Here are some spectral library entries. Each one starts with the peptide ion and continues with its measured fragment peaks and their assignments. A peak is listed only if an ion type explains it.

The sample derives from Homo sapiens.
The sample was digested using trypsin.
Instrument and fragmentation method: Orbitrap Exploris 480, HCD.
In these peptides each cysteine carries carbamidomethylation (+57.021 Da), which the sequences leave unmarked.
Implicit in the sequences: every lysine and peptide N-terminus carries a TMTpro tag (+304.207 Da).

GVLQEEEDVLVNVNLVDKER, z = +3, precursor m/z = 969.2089
175.119 82 y1
214.119 14 internal-VN
241.082 28 internal-EE-18
245.077 13 internal-ED
258.109 20 internal-QE
259.092 25 internal-EE
305.215 32 whole tag
362.236 48 b1
368.735 26 y3(2+)
374.120 19 internal-EED
433.308 20 a2
461.304 92 b2
503.162 15 internal-EEED
574.388 87 b3
695.902 16 y9(2+)
702.446 100 b4
736.463 60 y3
745.437 15 y10(2+)
831.489 53 b5
851.491 23 y4
950.564 20 y5
960.534 27 b6
1063.647 19 y6
1089.575 14 b7
1160.658 18 y7-17
1177.684 54 y7
1204.601 94 b8
1276.761 20 y8
1303.665 33 b9
1373.775 16 y9-17
1390.797 69 y9
1416.752 15 b10
1489.864 50 y10
1602.949 40 y11
Match probability: 0.99

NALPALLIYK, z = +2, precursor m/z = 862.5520
136.076 28 imm(Y)
305.214 83 whole tag
419.257 35 b1
451.320 100 y1
462.300 18 a2
490.295 66 b2
575.384 12 a3
603.380 58 b3
614.382 25 y2
727.469 14 y3
840.551 11 y4
997.633 17 b7
Match probability: 0.99

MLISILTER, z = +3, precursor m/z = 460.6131
112.087 4 imm(R-17)
158.092 7 y1-17
173.128 32 internal-IS-28
175.119 39 y1
183.113 3 internal-IS-18
187.144 3 internal-LT-28
197.128 4 internal-LT-18
199.181 5 internal-LI-28
201.123 11 internal-IS
203.102 6 internal-TE-28
213.087 2 internal-TE-18
215.139 3 internal-LT
227.175 2 internal-LI
231.098 9 internal-TE
287.135 7 y2-17
296.197 2 internal-LIS-18
304.162 6 y2
305.215 12 whole tag
314.208 3 internal-LIS
387.199 2 y3-18
388.182 9 y3-17
405.209 32 y3
408.260 19 a1
436.255 100 b1
500.283 5 y4-18
501.265 5 y4-17
518.293 55 y4
521.344 15 a2
549.339 88 b2
631.378 14 y5
634.429 3 a3
662.423 17 b3
700.398 3 y6-18
718.409 46 y6
731.445 17 b4-18
749.455 12 b4
831.494 2 y7
Match probability: 0.99

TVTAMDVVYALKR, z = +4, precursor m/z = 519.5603
136.076 13 imm(Y)
145.097 15 internal-TA-28
173.092 7 internal-TA
175.090 13 internal-AM-28
175.119 24 y1
187.108 17 internal-DV-28
203.085 7 internal-AM
215.103 12 internal-DV
219.080 6 internal-MD-28
247.075 21 internal-MD
305.215 12 whole tag
314.171 6 internal-DVV
318.112 11 internal-AMD
346.143 8 internal-MDV
378.267 8 a1
396.275 10 y4(2+)
406.262 100 b1
477.335 13 a2
477.806 35 y5(2+)
487.320 10 b2-18
505.331 66 b2
527.341 58 y6(2+)
576.875 38 y7(2+)
588.368 62 b3-18
606.378 65 b3
634.388 62 y8(2+)
649.421 9 a4
659.405 15 b4-18
677.416 56 b4
699.909 25 y9(2+)
703.479 5 y3-17
735.428 12 y10(2+)
774.518 7 y4-17
791.543 6 y4
923.483 19 b6
937.580 5 y5-17
954.607 9 y5
1053.677 5 y6
Match probability: 0.99